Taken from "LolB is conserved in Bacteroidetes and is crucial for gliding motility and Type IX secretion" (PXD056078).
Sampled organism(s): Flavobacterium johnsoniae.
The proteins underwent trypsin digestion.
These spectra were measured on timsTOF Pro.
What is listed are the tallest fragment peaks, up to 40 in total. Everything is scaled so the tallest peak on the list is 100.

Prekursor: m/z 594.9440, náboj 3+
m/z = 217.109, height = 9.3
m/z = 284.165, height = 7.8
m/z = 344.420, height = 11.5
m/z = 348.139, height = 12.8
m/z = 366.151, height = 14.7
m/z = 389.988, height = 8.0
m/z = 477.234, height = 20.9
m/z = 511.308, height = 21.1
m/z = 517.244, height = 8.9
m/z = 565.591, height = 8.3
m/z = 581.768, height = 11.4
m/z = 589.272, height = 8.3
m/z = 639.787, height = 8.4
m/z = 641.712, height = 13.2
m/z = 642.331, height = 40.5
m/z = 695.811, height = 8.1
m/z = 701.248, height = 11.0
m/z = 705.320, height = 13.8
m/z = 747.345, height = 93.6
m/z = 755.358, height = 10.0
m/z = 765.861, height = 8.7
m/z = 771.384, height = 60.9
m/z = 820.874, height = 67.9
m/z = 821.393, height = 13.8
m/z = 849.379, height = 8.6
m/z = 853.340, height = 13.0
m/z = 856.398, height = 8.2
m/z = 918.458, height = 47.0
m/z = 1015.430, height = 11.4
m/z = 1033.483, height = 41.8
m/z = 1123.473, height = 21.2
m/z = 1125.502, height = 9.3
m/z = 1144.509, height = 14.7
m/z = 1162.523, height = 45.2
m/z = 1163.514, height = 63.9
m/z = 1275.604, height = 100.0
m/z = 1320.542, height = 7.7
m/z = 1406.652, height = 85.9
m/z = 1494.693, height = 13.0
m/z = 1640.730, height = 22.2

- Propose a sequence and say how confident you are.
  #1 AAFSMLEDFEMNLHK [high, 99%]

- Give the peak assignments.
  m/z 348.139: internal FSM-H2O
m/z 366.151: internal FSM
m/z 511.308: y4
m/z 517.244: y8²⁺
m/z 581.768: y9²⁺
m/z 589.272: parent-NH3³⁺
m/z 642.331: y5
m/z 747.345: y12²⁺
m/z 771.384: y6
m/z 820.874: y13²⁺
m/z 856.398: y14²⁺
m/z 918.458: y7
m/z 1033.483: y8
m/z 1123.473: b10-H2O
m/z 1144.509: y9-H2O
m/z 1162.523: y9
m/z 1275.604: y10
m/z 1406.652: y11
m/z 1640.730: y13

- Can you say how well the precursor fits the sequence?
  The calculated m/z equals 594.9445; accordingly, the error equals -0.8 ppm.